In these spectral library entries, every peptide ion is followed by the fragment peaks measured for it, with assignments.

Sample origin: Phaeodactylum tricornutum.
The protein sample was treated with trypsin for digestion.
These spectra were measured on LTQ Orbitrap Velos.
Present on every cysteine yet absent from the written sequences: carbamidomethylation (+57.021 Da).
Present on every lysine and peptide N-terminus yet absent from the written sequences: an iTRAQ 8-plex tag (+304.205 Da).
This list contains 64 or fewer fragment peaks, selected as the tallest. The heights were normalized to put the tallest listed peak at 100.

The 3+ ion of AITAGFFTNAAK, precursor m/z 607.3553
110.071 10
136.076 8
141.094 5
143.100 8
145.109 8
147.109 8
149.116 6
157.097 6
158.092 5 NA-CO internal
159.104 6
161.111 10
175.119 10
177.103 5
186.087 9 NA internal
201.184 16
203.183 10
205.190 7
216.098 13 TN internal
219.194 29
221.128 7 FT-CO internal
221.194 14
223.201 7
230.113 6 TAG internal
231.113 8 FT-H2O internal
249.123 7 FT internal
286.687 6
303.199 5
305.209 20 tag ion
313.150 5
322.207 15
331.211 6
359.722 19
376.246 28 b1
418.293 5
433.258 6
440.281 11
451.315 72 y1
461.336 5 a2
489.331 29 b2
522.352 76 y2
557.318 6
562.344 7
572.366 11 b3-H2O
590.379 17 b3
593.390 35 y3
605.390 10
643.404 5 b4-H2O
649.855 8
661.415 19 b4
675.434 8
690.400 9 y4-NH3
707.433 26 y4
717.432 7
718.437 100 b5
791.458 8 y5-NH3
808.479 22 y5
837.511 22 a6
865.505 78 b6
908.499 7
916.578 5
955.553 5 y6
1012.571 20 b7
1070.603 7
1095.617 5 b8-H2O
Estimated probability: 99%

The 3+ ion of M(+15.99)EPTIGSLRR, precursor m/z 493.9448
102.055 2 immonium E
110.071 8
112.087 3 immonium R-NH3
133.043 2
136.076 3
141.093 3
145.101 2
145.109 2
147.109 3
153.108 9
157.097 8
158.081 8
159.104 5
160.088 5
161.111 10
162.094 9
163.109 3
175.119 15 y1
201.184 6
203.183 6
205.190 2
219.194 6
221.194 6
223.201 3
226.625 2
274.188 3
305.208 7
351.224 3 y6++
369.255 4
372.715 3
388.249 4
432.255 2
439.597 3
441.763 2 y8-NH3++
443.933 5
449.268 4
450.274 13 y8++
451.314 9
452.244 4 b1
457.936 2
466.610 5
472.280 7
472.613 100 precursor-CH4SO+++
487.942 3 precursor-H2O+++
488.299 3
488.937 3
514.796 2 y9++
517.287 7
556.312 6
562.349 2
571.330 7 y5-NH3
581.280 6
581.835 3
588.360 7 y5
621.357 3
630.365 2
635.368 2
636.364 3
684.415 3 y6-NH3
701.439 2 y6
715.385 2
726.878 2
743.441 2
785.464 2 y7-NH3
Estimated probability: 99%

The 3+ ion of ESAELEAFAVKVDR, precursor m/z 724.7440
102.055 16 immonium E
136.075 7
141.095 10
143.101 11
145.109 15
147.109 11
149.116 8
157.097 8
161.110 10
175.119 55 y1
201.184 27
203.183 15
205.190 11
219.194 37
221.194 19
223.201 12
243.134 7 EL internal
290.146 8 y2
305.208 17
389.214 12 y3
417.726 8
418.293 10
434.252 40 b1
451.314 24
460.793 7 y5++
482.249 8
496.313 7 y6++
517.766 7
521.285 11 b2
569.846 10 y7++
592.320 13 b3
605.364 22 y8++
669.883 10 y9++
694.896 13
702.382 7
718.738 13 precursor-H2O+++
721.365 46 b4
726.433 14 y10++
790.945 7 y11++
815.459 7
821.511 17 y4
826.468 6 y12++
834.448 18 b5
869.984 25 y13++
893.006 9
920.583 14 y5
921.574 7
925.511 9
926.001 9
934.504 100
963.492 25 b6
976.510 14
977.514 29
991.619 19 y6
999.549 22 b13++
1005.046 10
1012.546 10
1013.553 23
1014.559 33
1034.527 26 b7
1138.686 18 y7
1209.726 21 y8
1252.632 7 b9
1338.763 12 y9
Estimated probability: 99%

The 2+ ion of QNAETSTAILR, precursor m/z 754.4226
110.071 9
139.086 16
141.094 24
143.101 24
145.108 23
147.109 24
149.116 15
157.097 40
158.082 20
158.091 16 y1-NH3
159.104 38
160.088 23
161.110 60
162.095 25
162.114 100
163.098 29
163.109 17
165.118 9
175.119 76 y1
189.115 17
201.184 72
203.184 36
205.191 20
219.194 52
221.194 25
223.201 14
271.176 10 y2-NH3
304.227 9
305.210 30 tag ion
322.235 15
334.235 13
362.230 23
388.247 25
405.268 9
406.258 30
433.268 32 b1
451.316 34
475.312 9
519.347 23
547.309 12 b2
573.378 9 y5
602.378 12
618.344 10 b3
634.366 12
660.406 12 y6
675.307 19
689.432 20
747.392 15 b4
761.451 29 y7
814.452 11
873.436 10
890.500 12 y8
961.535 19 y9
1058.556 12 y10-NH3
1073.646 17
1075.568 32 y10
1085.557 11
1137.633 9
1185.624 14
1186.620 17
1202.605 13
1203.628 73 b9-NH3
1361.725 11
1363.742 11
Estimated probability: 99%

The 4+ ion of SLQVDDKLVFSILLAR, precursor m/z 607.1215
101.071 10 immonium Q
129.066 4
173.128 3
175.119 8 y1
191.121 4
201.183 4
219.194 8
221.194 5
244.161 8
246.156 6 y2
257.092 4
259.093 3
261.680 5
305.210 16 tag ion
317.196 19
330.128 4 VDD internal
359.240 19 y3
366.729 10
374.230 10
381.716 5
388.282 6
392.242 20 b1
451.313 12
465.608 14
472.323 34 y4
487.317 5 b2-H2O
503.298 4
505.326 32 b2
522.349 6
585.409 16 y5
633.382 47 b3
663.358 18 DDK internal
672.440 40 y6
688.898 3 b7-H2O++
689.393 6 b7-NH3++
697.409 8
697.905 100 b7++
709.938 3
720.375 4
732.462 7 b4
732.984 4
740.449 9
745.448 4 b8-H2O++
745.943 4 b8-NH3++
753.947 6
754.447 69 b8++
762.423 9 VDDK internal
774.455 8
776.438 7 DDKL internal
789.995 9 y11++
803.982 30 b9++
819.508 98 y7
847.508 21 y12++
875.510 4
877.510 4 b10++
878.023 4
897.043 17 y13++
912.025 10 b11-H2O++
918.578 30 y8
921.036 4 b11++
961.575 4
962.504 7 b6
979.533 8
1031.661 7 y9
Estimated probability: 99%